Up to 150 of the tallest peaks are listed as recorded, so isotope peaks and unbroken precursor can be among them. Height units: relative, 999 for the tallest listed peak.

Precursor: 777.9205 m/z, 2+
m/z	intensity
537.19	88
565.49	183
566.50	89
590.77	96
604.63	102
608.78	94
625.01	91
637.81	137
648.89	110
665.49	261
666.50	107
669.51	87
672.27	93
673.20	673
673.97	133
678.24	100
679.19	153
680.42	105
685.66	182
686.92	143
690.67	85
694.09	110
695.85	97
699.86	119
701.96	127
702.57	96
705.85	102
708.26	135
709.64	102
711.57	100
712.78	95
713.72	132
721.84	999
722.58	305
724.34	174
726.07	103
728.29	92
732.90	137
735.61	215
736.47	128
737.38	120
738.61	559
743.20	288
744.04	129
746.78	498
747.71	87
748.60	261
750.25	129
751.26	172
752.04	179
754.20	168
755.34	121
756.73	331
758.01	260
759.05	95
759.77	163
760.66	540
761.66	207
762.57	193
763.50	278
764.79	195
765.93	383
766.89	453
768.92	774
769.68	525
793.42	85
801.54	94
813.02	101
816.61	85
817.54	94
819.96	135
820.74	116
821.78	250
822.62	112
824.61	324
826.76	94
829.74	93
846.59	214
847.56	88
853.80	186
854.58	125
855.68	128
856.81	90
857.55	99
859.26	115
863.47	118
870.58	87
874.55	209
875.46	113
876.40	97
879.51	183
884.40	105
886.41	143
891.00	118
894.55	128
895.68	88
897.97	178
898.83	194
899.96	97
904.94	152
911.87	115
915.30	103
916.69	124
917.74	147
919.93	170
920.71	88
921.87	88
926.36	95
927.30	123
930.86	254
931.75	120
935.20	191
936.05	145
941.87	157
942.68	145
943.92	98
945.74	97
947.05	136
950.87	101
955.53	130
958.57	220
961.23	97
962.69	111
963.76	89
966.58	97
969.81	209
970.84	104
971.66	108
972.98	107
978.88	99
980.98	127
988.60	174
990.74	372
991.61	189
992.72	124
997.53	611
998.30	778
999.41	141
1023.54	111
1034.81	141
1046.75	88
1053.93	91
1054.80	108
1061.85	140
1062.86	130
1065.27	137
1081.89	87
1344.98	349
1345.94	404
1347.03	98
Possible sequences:
  LPPWAGSPIDFVQK	90%
Mods: none; Formula: C75H111N17O19; Theoretical neutral mass: 1553.8242 Da; Precursor error: +1.4 ppm; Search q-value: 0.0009; Neutral mass: 1553.826 Da
Marked peaks:
mz,ion
673.20,y12^2
721.84,y13^2
768.92,precursor-H2O^2
846.59,y7
847.56,y7 M+1
990.74,y9
991.61,y9 M+1
1344.98,y12

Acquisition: The sample was taken from Selaginella moellendorffii. Experimental condition: run type: fraction series; material: green tissue; extract: native protein extract, size exclusion chromatography; fraction: SEC fraction 12. enzyme=trypsin. The mass spectrometer was Orbitrap Fusion Lumos. Fragment m/z values are accurate only to about 0.5.